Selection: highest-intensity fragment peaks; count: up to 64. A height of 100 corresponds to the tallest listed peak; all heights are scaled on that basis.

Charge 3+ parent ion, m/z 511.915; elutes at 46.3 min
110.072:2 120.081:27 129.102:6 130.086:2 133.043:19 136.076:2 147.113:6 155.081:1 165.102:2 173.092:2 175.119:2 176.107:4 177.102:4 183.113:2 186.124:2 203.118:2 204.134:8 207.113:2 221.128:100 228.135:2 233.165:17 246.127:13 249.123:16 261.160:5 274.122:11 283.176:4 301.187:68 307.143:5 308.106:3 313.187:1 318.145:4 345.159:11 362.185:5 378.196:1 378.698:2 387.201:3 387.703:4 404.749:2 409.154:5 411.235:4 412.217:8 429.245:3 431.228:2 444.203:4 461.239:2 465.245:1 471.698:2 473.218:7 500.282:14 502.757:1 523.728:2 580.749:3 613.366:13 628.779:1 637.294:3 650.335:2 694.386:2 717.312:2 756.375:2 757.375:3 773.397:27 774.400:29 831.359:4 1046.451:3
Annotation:
Imm-F 120.081
Imm-C(cam) 133.043
a2 233.165
y1 147.113
y1-H2O 129.102
y2 307.143
b2 261.160
y3 444.203
y6 831.359
y8 1046.451
y9^2+ 580.749
y10^2+ 637.294
y8^2+ 523.728
y1-NH3 130.086
Imm-H 110.072
y5 717.312
y7-NH3^2+ 471.698
y10-NH3^2+ 628.779
Suggested sequence: FIINSQNC(+57.02)IHC(+57.02)K
How sure: almost certain, 99%
Mods: carbamidomethylation on C8 and carbamidomethylation on C11; Formula: C65H104N20O19S2; Bonds covered: 8 of 11; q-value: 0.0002; Protein: Electron transfer flavoprotein-ubiquinone oxidoreductase (A0A0F7SNN6); Residues: 582-593; Taxon: Phaffia rhodozyma; Measured neutral mass: 1532.723 Da
Further peaks fit a co-eluting peptide: TFC(+57.02)LAQPGK (2+, m/z 511.26): y2 204.134, b2 249.123, y3 301.187, b3 409.154, y4 429.245, y5 500.282, y6 613.366, y7 773.397

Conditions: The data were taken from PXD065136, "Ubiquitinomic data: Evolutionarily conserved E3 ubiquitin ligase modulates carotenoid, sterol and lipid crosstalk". Sample from Phaffia rhodozyma. Sample conditions: strain: CBS 6938; genotype: wild type; material: cells; time: 12 h culture; extract: K-ε-GG ubiquitin remnant peptide enrichment. The protein sample was treated with trypsin for digestion. MS/MS on Q Exactive HF-X, fragmentation by HCD.